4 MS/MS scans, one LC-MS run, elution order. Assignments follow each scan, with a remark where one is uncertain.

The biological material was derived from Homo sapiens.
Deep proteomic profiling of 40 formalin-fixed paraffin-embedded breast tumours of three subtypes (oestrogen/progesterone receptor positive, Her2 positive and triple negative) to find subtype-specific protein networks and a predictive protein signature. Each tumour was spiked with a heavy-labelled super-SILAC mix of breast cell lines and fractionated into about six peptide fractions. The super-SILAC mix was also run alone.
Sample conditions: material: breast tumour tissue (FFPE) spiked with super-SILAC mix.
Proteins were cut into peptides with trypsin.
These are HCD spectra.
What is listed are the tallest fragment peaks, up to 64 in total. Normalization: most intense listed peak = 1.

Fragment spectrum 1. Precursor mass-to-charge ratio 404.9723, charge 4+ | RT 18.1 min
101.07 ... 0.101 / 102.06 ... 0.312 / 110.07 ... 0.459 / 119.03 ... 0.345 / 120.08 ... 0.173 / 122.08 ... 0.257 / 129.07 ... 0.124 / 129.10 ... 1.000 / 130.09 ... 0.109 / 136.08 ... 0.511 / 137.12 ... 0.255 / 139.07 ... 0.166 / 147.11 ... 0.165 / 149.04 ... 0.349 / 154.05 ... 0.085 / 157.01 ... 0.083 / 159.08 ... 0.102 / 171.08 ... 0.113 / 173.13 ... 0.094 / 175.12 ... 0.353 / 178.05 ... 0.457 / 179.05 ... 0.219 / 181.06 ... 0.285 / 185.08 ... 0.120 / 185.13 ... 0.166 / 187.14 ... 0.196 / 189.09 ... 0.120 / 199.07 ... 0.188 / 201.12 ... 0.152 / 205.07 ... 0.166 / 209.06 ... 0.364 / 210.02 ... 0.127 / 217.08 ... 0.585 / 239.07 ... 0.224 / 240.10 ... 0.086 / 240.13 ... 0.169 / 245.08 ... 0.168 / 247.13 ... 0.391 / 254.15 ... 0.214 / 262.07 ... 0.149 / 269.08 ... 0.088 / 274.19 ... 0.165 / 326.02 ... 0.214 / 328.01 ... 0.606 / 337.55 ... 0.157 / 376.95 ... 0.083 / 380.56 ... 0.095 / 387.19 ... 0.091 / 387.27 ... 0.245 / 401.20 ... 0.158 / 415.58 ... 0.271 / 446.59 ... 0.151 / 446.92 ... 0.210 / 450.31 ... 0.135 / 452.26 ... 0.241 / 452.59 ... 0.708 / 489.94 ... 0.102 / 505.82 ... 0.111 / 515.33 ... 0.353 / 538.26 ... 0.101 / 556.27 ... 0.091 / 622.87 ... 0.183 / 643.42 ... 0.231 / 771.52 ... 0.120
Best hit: DEQSEEKKKQLVR [0.99]
Modified residues: none
Calculated monoisotopic mass: 1615.8529 Da
Bonds covered: 9 of 12
Precursor neutral mass: 1615.860 Da
Annotated peaks:
101.07 ... 0.101 "Imm-Q" / 102.06 ... 0.312 "Imm-E" / 110.07 ... 0.459 "?" / 119.03 ... 0.345 "?" / 120.08 ... 0.173 "?" / 122.08 ... 0.257 "?" / 129.07 ... 0.124 "?" / 129.10 ... 1.000 "?" / 130.09 ... 0.109 "?" / 136.08 ... 0.511 "?" / 137.12 ... 0.255 "?" / 139.07 ... 0.166 "?" / 147.11 ... 0.165 "?" / 149.04 ... 0.349 "?" / 154.05 ... 0.085 "?" / 157.01 ... 0.083 "?" / 159.08 ... 0.102 "?" / 171.08 ... 0.113 "?" / 173.13 ... 0.094 "?" / 175.12 ... 0.353 "y1+" / 178.05 ... 0.457 "?" / 179.05 ... 0.219 "?" / 181.06 ... 0.285 "?" / 185.08 ... 0.120 "?" / 185.13 ... 0.166 "?" / 187.14 ... 0.196 "?" / 189.09 ... 0.120 "?" / 199.07 ... 0.188 "?" / 201.12 ... 0.152 "?" / 205.07 ... 0.166 "?" / 209.06 ... 0.364 "?" / 210.02 ... 0.127 "?" / 217.08 ... 0.585 "a2+" / 239.07 ... 0.224 "?" / 240.10 ... 0.086 "?" / 240.13 ... 0.169 "?" / 245.08 ... 0.168 "b2+" / 247.13 ... 0.391 "?" / 254.15 ... 0.214 "?" / 262.07 ... 0.149 "?" / 269.08 ... 0.088 "?" / 274.19 ... 0.165 "y2+" / 326.02 ... 0.214 "?" / 328.01 ... 0.606 "?" / 337.55 ... 0.157 "?" / 376.95 ... 0.083 "?" / 380.56 ... 0.095 "?" / 387.19 ... 0.091 "?" / 387.27 ... 0.245 "y3+" / 401.20 ... 0.158 "?" / 415.58 ... 0.271 "y10+++" / 446.59 ... 0.151 "?" / 446.92 ... 0.210 "?" / 450.31 ... 0.135 "y7++" / 452.26 ... 0.241 "?" / 452.59 ... 0.708 "?" / 489.94 ... 0.102 "?" / 505.82 ... 0.111 "y8-H2O++" / 515.33 ... 0.353 "y4+" / 538.26 ... 0.101 "?" / 556.27 ... 0.091 "?" / 622.87 ... 0.183 "y10++" / 643.42 ... 0.231 "y5+" / 771.52 ... 0.120 "y6+"

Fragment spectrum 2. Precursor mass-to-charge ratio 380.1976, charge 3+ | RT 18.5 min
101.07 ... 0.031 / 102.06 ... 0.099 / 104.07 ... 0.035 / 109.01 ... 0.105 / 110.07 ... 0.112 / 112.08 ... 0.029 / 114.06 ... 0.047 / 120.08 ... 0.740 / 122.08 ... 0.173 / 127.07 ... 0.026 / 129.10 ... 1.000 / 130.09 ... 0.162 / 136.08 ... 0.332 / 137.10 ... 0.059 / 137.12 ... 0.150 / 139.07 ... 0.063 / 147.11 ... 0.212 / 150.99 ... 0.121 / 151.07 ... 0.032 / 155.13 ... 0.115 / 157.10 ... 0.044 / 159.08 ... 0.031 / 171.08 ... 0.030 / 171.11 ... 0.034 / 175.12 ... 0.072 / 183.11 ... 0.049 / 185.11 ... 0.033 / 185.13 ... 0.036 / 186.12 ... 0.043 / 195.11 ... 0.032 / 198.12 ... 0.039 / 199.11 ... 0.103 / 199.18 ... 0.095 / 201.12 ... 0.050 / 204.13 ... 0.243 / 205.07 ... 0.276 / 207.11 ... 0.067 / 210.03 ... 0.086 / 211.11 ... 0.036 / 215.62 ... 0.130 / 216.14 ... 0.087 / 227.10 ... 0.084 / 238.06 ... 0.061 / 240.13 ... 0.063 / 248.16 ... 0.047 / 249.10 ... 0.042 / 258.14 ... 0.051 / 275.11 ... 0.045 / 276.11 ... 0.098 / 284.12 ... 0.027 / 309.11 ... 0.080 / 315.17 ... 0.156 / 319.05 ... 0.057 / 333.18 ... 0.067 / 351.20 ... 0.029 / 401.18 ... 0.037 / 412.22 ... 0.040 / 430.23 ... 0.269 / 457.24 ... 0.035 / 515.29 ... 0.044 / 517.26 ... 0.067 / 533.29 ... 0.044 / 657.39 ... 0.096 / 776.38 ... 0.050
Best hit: FSKSATSPEGK [0.99]
Modified residues: none
Calculated monoisotopic mass: 1137.5666 Da
Bonds covered: 6 of 10
Precursor neutral mass: 1137.571 Da
Annotated peaks:
101.07 ... 0.031 "?" / 102.06 ... 0.099 "Imm-E" / 104.07 ... 0.035 "?" / 109.01 ... 0.105 "?" / 110.07 ... 0.112 "?" / 112.08 ... 0.029 "?" / 114.06 ... 0.047 "?" / 120.08 ... 0.740 "Imm-F" / 122.08 ... 0.173 "?" / 127.07 ... 0.026 "?" / 129.10 ... 1.000 "y1-H2O+" / 130.09 ... 0.162 "y1-NH3+" / 136.08 ... 0.332 "?" / 137.10 ... 0.059 "?" / 137.12 ... 0.150 "?" / 139.07 ... 0.063 "?" / 147.11 ... 0.212 "y1+" / 150.99 ... 0.121 "?" / 151.07 ... 0.032 "?" / 155.13 ... 0.115 "?" / 157.10 ... 0.044 "?" / 159.08 ... 0.031 "?" / 171.08 ... 0.030 "?" / 171.11 ... 0.034 "?" / 175.12 ... 0.072 "?" / 183.11 ... 0.049 "?" / 185.11 ... 0.033 "?" / 185.13 ... 0.036 "?" / 186.12 ... 0.043 "y2-H2O+" / 195.11 ... 0.032 "?" / 198.12 ... 0.039 "?" / 199.11 ... 0.103 "?" / 199.18 ... 0.095 "?" / 201.12 ... 0.050 "?" / 204.13 ... 0.243 "y2+" / 205.07 ... 0.276 "?" / 207.11 ... 0.067 "a2+" / 210.03 ... 0.086 "?" / 211.11 ... 0.036 "?" / 215.62 ... 0.130 "y4++" / 216.14 ... 0.087 "?" / 227.10 ... 0.084 "?" / 238.06 ... 0.061 "?" / 240.13 ... 0.063 "?" / 248.16 ... 0.047 "?" / 249.10 ... 0.042 "?" / 258.14 ... 0.051 "?" / 275.11 ... 0.045 "?" / 276.11 ... 0.098 "?" / 284.12 ... 0.027 "int PEG" / 309.11 ... 0.080 "?" / 315.17 ... 0.156 "y3-H2O+" / 319.05 ... 0.057 "?" / 333.18 ... 0.067 "y3+" / 351.20 ... 0.029 "?" / 401.18 ... 0.037 "?" / 412.22 ... 0.040 "y4-H2O+" / 430.23 ... 0.269 "y4+" / 457.24 ... 0.035 "?" / 515.29 ... 0.044 "?" / 517.26 ... 0.067 "y5+" / 533.29 ... 0.044 "?" / 657.39 ... 0.096 "?" / 776.38 ... 0.050 "y8+"

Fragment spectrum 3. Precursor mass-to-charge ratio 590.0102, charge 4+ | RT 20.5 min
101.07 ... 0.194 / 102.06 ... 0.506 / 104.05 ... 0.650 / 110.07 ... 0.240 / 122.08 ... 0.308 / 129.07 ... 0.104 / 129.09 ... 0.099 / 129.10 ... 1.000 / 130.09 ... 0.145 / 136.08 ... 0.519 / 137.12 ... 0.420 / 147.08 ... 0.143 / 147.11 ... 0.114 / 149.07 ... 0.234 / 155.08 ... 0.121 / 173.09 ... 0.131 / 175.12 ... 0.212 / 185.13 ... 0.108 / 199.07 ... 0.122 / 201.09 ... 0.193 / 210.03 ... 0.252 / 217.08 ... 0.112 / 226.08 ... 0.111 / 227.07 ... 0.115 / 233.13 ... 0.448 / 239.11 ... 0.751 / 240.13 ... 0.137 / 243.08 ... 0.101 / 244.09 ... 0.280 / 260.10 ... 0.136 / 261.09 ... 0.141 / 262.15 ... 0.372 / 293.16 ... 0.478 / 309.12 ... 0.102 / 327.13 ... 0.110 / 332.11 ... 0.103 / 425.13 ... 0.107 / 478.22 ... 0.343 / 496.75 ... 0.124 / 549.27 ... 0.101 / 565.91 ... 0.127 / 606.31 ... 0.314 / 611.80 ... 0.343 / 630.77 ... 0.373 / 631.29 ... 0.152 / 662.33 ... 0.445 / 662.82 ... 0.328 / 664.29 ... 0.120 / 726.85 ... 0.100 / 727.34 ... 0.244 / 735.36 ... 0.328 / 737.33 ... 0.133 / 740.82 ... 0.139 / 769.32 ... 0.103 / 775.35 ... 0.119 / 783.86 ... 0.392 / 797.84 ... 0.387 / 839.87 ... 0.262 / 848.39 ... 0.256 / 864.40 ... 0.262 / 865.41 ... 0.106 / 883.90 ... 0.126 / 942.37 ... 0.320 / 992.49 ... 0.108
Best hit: MQNDTAENETTEKEEKSESR via the M+1 peak [0.55]; alternatively MQN[Deamidated]DTAENETTEKEEKSESR [0.25]; alternatively MQ[Deamidated]NDTAENETTEKEEKSESR [0.05]
Precursor neutral mass: 2356.012 Da (M+1 peak)
Annotated peaks for the first candidate:
101.07 ... 0.194 "Imm-Q" / 102.06 ... 0.506 "Imm-E" / 104.05 ... 0.650 "Imm-M" / 110.07 ... 0.240 "?" / 122.08 ... 0.308 "?" / 129.07 ... 0.104 "?" / 129.09 ... 0.099 "?" / 129.10 ... 1.000 "?" / 130.09 ... 0.145 "?" / 136.08 ... 0.519 "?" / 137.12 ... 0.420 "?" / 147.08 ... 0.143 "?" / 147.11 ... 0.114 "?" / 149.07 ... 0.234 "?" / 155.08 ... 0.121 "?" / 173.09 ... 0.131 "?" / 175.12 ... 0.212 "y1+" / 185.13 ... 0.108 "?" / 199.07 ... 0.122 "?" / 201.09 ... 0.193 "?" / 210.03 ... 0.252 "?" / 217.08 ... 0.112 "?" / 226.08 ... 0.111 "?" / 227.07 ... 0.115 "?" / 233.13 ... 0.448 "?" / 239.11 ... 0.751 "?" / 240.13 ... 0.137 "?" / 243.08 ... 0.101 "b2-NH3+" / 244.09 ... 0.280 "?" / 260.10 ... 0.136 "b2+" / 261.09 ... 0.141 "?" / 262.15 ... 0.372 "y2+" / 293.16 ... 0.478 "?" / 309.12 ... 0.102 "?" / 327.13 ... 0.110 "?" / 332.11 ... 0.103 "?" / 425.13 ... 0.107 "?" / 478.22 ... 0.343 "y4+" / 496.75 ... 0.124 "y8++" / 549.27 ... 0.101 "?" / 565.91 ... 0.127 "?" / 606.31 ... 0.314 "y5+" / 611.80 ... 0.343 "y10++" / 630.77 ... 0.373 "?" / 631.29 ... 0.152 "?" / 662.33 ... 0.445 "y11++" / 662.82 ... 0.328 "?" / 664.29 ... 0.120 "?" / 726.85 ... 0.100 "y12++" / 727.34 ... 0.244 "?" / 735.36 ... 0.328 "y6+" / 737.33 ... 0.133 "?" / 740.82 ... 0.139 "?" / 769.32 ... 0.103 "?" / 775.35 ... 0.119 "y13-NH3++" / 783.86 ... 0.392 "y13++" / 797.84 ... 0.387 "?" / 839.87 ... 0.262 "y14-NH3++" / 848.39 ... 0.256 "y14++" / 864.40 ... 0.262 "y7+" / 865.41 ... 0.106 "?" / 883.90 ... 0.126 "y15++" / 942.37 ... 0.320 "?" / 992.49 ... 0.108 "y8+"

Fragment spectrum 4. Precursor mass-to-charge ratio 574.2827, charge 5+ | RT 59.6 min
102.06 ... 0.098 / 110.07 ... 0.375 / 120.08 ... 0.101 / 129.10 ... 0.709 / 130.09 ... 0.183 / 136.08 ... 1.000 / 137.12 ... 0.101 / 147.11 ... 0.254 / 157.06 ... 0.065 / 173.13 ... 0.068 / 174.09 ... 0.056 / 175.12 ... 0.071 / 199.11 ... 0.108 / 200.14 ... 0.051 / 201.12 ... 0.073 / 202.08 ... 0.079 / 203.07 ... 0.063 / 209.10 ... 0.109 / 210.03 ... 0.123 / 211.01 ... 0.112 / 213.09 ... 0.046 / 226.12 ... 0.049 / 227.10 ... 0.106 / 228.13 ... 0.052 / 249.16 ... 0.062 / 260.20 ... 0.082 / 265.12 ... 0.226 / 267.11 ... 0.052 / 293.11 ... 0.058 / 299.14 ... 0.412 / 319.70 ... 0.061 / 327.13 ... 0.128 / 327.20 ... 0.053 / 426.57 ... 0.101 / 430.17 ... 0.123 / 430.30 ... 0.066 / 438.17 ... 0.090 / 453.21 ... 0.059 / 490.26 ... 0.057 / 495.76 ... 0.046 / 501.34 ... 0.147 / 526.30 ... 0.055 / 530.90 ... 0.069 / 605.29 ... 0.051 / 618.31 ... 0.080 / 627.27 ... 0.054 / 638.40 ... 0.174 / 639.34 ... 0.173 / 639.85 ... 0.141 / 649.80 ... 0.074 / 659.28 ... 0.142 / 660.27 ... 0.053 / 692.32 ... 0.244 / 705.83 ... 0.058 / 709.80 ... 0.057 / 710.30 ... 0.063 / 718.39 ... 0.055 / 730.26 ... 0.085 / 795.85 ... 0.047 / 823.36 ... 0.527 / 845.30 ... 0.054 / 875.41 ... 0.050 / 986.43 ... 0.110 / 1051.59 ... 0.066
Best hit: YEHANDDKSSLKSDPEGENIHAGLLK [0.90]
Modified residues: none
Calculated monoisotopic mass: 2866.3733 Da
Bonds covered: 10 of 25
Precursor neutral mass: 2866.377 Da
Annotated peaks:
102.06 ... 0.098 "Imm-E" / 110.07 ... 0.375 "Imm-H" / 120.08 ... 0.101 "?" / 129.10 ... 0.709 "y1-H2O+" / 130.09 ... 0.183 "y1-NH3+" / 136.08 ... 1.000 "Imm-Y" / 137.12 ... 0.101 "?" / 147.11 ... 0.254 "y1+" / 157.06 ... 0.065 "?" / 173.13 ... 0.068 "?" / 174.09 ... 0.056 "?" / 175.12 ... 0.071 "?" / 199.11 ... 0.108 "?" / 200.14 ... 0.051 "?" / 201.12 ... 0.073 "?" / 202.08 ... 0.079 "?" / 203.07 ... 0.063 "?" / 209.10 ... 0.109 "?" / 210.03 ... 0.123 "?" / 211.01 ... 0.112 "?" / 213.09 ... 0.046 "?" / 226.12 ... 0.049 "?" / 227.10 ... 0.106 "?" / 228.13 ... 0.052 "?" / 249.16 ... 0.062 "?" / 260.20 ... 0.082 "y2+" / 265.12 ... 0.226 "a2+" / 267.11 ... 0.052 "?" / 293.11 ... 0.058 "b2+" / 299.14 ... 0.412 "?" / 319.70 ... 0.061 "y6++" / 327.13 ... 0.128 "?" / 327.20 ... 0.053 "?" / 426.57 ... 0.101 "y12+++" / 430.17 ... 0.123 "b3+" / 430.30 ... 0.066 "y4+" / 438.17 ... 0.090 "int HAND" / 453.21 ... 0.059 "?" / 490.26 ... 0.057 "?" / 495.76 ... 0.046 "?" / 501.34 ... 0.147 "y5+" / 526.30 ... 0.055 "y10++" / 530.90 ... 0.069 "b14+++" / 605.29 ... 0.051 "?" / 618.31 ... 0.080 "?" / 627.27 ... 0.054 "?" / 638.40 ... 0.174 "y6+" / 639.34 ... 0.173 "y12++" / 639.85 ... 0.141 "?" / 649.80 ... 0.074 "?" / 659.28 ... 0.142 "?" / 660.27 ... 0.053 "?" / 692.32 ... 0.244 "?" / 705.83 ... 0.058 "?" / 709.80 ... 0.057 "?" / 710.30 ... 0.063 "?" / 718.39 ... 0.055 "?" / 730.26 ... 0.085 "?" / 795.85 ... 0.047 "b14++" / 823.36 ... 0.527 "?" / 845.30 ... 0.054 "b7+" / 875.41 ... 0.050 "?" / 986.43 ... 0.110 "?" / 1051.59 ... 0.066 "y10+"